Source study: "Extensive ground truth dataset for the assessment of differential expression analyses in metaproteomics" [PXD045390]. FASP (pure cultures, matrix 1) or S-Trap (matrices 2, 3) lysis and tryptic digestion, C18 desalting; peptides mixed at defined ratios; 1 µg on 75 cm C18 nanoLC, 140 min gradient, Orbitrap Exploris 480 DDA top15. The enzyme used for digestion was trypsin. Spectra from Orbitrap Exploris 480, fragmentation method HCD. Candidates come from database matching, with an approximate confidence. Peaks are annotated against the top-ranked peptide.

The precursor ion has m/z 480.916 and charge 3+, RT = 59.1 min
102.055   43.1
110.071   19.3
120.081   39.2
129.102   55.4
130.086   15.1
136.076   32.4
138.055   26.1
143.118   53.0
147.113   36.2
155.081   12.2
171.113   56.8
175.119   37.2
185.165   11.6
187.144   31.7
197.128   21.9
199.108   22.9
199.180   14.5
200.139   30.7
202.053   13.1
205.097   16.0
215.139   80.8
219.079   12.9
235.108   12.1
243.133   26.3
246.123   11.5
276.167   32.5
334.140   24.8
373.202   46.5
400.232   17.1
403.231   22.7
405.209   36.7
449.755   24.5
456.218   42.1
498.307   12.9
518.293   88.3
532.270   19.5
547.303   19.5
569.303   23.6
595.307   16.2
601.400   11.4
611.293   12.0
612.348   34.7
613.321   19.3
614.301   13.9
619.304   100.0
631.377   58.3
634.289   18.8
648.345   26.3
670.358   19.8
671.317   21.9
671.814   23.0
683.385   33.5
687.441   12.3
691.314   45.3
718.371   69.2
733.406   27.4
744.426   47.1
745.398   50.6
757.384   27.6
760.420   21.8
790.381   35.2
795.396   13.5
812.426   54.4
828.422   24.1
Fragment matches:
147.113: y1 +K
456.218: y4 +GHD
569.303: y5 +L
670.358: y6 +T
757.384: y7 +S
828.422: y8 +A
199.108: b2 +TP
613.321: b6
129.102: y1-18
130.086: y1-17
595.307: b6-18
171.113: a2
102.055: imm(E)
110.071: imm(H)
Likeliest peptide: TPETALASTLGHDK [99%]
Modified residues: none
Theoretical neutral mass: 1439.7256 Da
Intensity explained: 21%
Backbone bonds with an ion: 7 of 13
Order not shown by the fragments: T1-P2, E3-L6, G11-D13
Another precursor seems to contribute: KGLAGANAEILETR/3 at m/z 481.60, with y1 175.119, y2 276.167, y3 405.209, b6 498.307, y4 518.293, b7 612.348, y5 631.377, b8 683.385, y6 760.420, b9 812.426